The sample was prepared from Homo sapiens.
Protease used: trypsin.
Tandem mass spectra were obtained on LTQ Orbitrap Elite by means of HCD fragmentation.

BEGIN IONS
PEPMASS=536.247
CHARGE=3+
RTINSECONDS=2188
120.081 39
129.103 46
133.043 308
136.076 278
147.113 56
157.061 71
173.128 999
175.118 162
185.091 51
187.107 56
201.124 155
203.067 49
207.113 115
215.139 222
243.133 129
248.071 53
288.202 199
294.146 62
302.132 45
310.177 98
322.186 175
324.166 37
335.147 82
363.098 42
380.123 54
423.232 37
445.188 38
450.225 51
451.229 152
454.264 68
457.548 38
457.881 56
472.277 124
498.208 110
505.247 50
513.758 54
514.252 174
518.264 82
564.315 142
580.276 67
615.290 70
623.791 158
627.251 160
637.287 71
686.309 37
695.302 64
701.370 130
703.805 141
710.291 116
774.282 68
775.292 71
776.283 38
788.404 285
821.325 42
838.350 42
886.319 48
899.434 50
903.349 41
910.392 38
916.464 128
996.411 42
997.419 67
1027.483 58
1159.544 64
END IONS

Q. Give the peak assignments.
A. 175.118 -> y1 +R | 322.186 -> y2 +F | 451.229 -> y3 +E | 564.315 -> y4 +L | 701.370 -> y5 +H | 788.404 -> y6 +S | 916.464 -> y7 +Q | 1159.544 -> y9 +DQ | 580.276 -> y9²⁺ | 623.791 -> y10²⁺ +S | 703.805 -> y11²⁺ +C(+57.02) | 201.124 -> b2 +SL | 899.434 -> y7-NH3 | 450.225 -> y7-NH3²⁺ | 1027.483 -> y8-NH3 | 513.758 -> y8-H2O²⁺ | 514.252 -> y8-NH3²⁺ | 173.128 -> a2 | 203.067 -> int SD | 215.139 -> int LE-CO | 243.133 -> int LE | 248.071 -> int C(+57.02)S | 363.098 -> int C(+57.02)SD | 120.081 -> imm. F | 133.043 -> imm. C(cam)

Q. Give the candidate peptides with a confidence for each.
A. SLC(+57.02)SDQQSHLEFR (0.99)

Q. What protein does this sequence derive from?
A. Vitamin K-dependent protein S (PROS1, P07225), residues 566 to 578.

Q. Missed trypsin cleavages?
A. No.

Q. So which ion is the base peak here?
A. It is a2 at m/z 173.128: the first 2 residues (SL), charge 1+, minus CO.

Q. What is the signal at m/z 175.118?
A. That's y1 at m/z 175.118, in other words the last residue (R), charge 1+.